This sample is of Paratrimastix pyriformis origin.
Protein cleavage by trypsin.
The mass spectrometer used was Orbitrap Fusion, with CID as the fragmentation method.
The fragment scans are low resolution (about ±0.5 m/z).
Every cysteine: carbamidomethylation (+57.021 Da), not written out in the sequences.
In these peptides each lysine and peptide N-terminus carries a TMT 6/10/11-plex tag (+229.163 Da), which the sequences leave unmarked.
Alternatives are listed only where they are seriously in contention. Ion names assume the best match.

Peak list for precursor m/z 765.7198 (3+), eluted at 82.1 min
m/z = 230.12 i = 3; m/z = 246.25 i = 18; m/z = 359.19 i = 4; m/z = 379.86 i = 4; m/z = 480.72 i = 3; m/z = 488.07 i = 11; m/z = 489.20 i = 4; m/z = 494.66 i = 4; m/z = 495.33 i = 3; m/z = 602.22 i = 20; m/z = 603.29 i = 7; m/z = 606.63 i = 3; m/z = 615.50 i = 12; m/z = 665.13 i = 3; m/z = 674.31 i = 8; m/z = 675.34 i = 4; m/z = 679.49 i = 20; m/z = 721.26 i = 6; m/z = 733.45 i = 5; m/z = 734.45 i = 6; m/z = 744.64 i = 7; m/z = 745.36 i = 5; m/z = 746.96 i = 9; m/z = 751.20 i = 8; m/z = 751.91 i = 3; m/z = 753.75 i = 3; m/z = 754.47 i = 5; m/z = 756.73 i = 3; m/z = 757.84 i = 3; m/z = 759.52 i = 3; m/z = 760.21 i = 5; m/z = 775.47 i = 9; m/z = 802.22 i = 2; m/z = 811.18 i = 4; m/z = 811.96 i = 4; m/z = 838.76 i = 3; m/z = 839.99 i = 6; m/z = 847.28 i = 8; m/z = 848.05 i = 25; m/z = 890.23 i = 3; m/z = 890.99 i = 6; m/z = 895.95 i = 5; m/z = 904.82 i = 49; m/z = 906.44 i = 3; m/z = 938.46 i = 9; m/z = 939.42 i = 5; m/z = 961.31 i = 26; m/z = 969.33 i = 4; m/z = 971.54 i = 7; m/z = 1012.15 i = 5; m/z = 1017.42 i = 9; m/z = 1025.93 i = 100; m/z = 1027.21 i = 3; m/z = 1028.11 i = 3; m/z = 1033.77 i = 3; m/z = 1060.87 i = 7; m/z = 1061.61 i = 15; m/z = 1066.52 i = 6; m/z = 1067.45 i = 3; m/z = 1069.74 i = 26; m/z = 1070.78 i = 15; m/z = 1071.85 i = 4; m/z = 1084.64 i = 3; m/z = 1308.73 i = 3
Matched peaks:
m/z 246.25: y2 +AR
m/z 488.07: y4 +LE
m/z 674.31: y6 +GE
m/z 775.47: y7 +T
m/z 938.46: y8 +Y
m/z 1066.52: y9 +Q
m/z 847.28: y14²⁺
m/z 359.19: b1 +E
m/z 602.22: b3 +QD
m/z 615.50: b8²⁺
m/z 679.49: b9²⁺ +Q
m/z 839.99: b12²⁺ +YTG
m/z 961.31: b14²⁺ +EL
m/z 1025.93: b15²⁺ +E
m/z 971.54: b6-NH3
m/z 1084.64: b7-NH3
m/z 904.82: y15²⁺ or b13²⁺
m/z 489.20: y4+i
m/z 603.29: b3+i
m/z 675.34: y6+i
m/z 939.42: y8+i
m/z 1067.45: y9+i
Candidate: EQDRTELQQYTGELEAR 0.99
PTMs: only the fixed ones
Elemental formula: C93[13C]4H156N27[15N]O36
Monoisotopic mass: 2294.1342 Da
Mass error: +1.5 ppm
Intensity explained: 58%
Cleavages seen: 10 of 16
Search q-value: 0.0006
From protein: Uncharacterized protein (PAPYR_5296, A0ABQ8UHS0)
Organism: Paratrimastix pyriformis
Neutral mass: 2294.138 Da